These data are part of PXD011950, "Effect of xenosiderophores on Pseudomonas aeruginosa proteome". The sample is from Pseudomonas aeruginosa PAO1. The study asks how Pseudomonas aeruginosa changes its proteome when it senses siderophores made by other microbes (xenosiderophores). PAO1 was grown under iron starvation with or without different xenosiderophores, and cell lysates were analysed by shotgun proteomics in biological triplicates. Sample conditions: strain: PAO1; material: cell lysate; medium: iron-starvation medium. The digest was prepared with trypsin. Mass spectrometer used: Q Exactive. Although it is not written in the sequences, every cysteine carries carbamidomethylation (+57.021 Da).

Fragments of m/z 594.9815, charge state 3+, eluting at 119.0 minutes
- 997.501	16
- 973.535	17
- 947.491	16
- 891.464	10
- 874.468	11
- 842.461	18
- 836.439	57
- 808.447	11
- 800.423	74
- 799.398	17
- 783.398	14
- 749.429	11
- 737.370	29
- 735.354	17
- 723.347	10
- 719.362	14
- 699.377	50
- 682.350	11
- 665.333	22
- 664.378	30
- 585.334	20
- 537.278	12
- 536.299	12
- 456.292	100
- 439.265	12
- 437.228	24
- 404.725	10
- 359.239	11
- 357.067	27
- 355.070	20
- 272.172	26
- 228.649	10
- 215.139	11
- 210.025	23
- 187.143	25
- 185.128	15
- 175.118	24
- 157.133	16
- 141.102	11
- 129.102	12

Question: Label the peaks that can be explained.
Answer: [(175.12, "y1 +R"), (359.24, "y3 +AL"), (456.29, "y4 +P"), (228.65, "y4 2+"), (585.33, "y5 +E"), (699.38, "y6 +N"), (800.42, "y7 +T"), (947.49, "y8 +F"), (437.23, "b3 +IWH"), (536.30, "b4 +V"), (737.37, "b6 +SN"), (836.44, "b7 +V"), (439.27, "y4-NH3"), (682.35, "y6-NH3"), (783.40, "y7-NH3"), (719.36, "b6-H2O"), (272.17, "a2"), (808.45, "a7"), (157.13, "int. AL-CO"), (185.13, "int. AL")]

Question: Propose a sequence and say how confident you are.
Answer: IWHVSNVFTNEPALR
How sure: 99%